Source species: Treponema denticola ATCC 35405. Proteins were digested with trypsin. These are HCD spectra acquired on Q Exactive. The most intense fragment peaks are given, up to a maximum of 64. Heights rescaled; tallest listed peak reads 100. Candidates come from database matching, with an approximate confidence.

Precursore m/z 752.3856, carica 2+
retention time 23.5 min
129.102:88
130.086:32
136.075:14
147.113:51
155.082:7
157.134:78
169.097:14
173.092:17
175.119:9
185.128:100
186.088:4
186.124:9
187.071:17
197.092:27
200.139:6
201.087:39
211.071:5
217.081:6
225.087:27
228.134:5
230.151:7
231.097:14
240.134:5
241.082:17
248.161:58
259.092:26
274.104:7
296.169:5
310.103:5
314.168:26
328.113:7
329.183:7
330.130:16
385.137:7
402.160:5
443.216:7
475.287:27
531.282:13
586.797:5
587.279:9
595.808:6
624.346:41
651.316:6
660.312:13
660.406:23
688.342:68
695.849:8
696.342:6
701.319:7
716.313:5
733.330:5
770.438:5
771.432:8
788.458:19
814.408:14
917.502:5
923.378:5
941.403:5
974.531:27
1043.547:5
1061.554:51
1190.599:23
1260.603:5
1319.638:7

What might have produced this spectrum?
* LAEESGEQGKNITK - 99%

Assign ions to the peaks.
y1-18 (129.102), y1-17 (130.086), y1 (147.113), a2 (157.134), int. AE-28 (173.092), b2 (185.128), int. QG (186.088), int. GK (186.124), int. GE (187.071), int. NI-28 (200.139), int. AE (201.087), int. ES (217.081), int. NI (228.134), y2-18 (230.151), int. EE-28 (231.097), int. EE-18 (241.082), y2 (248.161), int. EE (259.092), int. ESG (274.104), b3 (314.168), int. NIT (329.183), int. AEE (330.130), int. SGEQ (402.160), b4 (443.216), y4 (475.287), y10^2 (531.282), y11-18^2 (586.797), y11-17^2 (587.279), y11^2 (595.808), y12-18^2 (651.316), y6 (660.406), y13^2 (695.849), b7 (716.313), y7-18 (770.438), y7-17 (771.432), y7 (788.458), y8 (917.502), y9 (974.531), y10-18 (1043.547), y10 (1061.554), y11 (1190.599), y12 (1319.638)